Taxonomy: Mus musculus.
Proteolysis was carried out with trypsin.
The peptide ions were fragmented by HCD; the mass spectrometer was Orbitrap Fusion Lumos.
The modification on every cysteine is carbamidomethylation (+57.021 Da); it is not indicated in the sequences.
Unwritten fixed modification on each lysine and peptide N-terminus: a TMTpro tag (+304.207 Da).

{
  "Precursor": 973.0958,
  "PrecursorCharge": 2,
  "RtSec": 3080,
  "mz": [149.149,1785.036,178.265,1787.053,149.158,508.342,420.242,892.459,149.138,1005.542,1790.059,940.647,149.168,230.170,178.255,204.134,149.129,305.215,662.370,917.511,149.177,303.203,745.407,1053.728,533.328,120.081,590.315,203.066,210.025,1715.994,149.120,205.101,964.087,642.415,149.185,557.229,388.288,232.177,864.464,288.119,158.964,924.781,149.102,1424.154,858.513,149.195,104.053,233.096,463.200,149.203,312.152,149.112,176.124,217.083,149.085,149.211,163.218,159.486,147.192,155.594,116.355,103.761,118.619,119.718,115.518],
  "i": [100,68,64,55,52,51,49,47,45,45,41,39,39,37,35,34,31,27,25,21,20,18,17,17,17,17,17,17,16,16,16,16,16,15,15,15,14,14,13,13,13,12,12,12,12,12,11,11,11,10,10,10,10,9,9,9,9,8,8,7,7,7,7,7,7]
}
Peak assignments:
305.215	tag ion
420.242	b1
508.342	y2
533.328	b2
642.415	y6 2+
662.370	b3
745.407	b4-H2O
864.464	a5
892.459	b5
940.647	y3
964.087	prec-H2O 2+
1005.542	b6
1053.728	y4
Match: DLETEIKGK [0.99]
Mass error: +2.9 ppm; Explained intensity: 26%; Backbone bonds with an ion: 6 of 8; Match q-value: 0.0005; Taxon: Mus musculus; Stretches of unproven order: T4-E5, G8-K9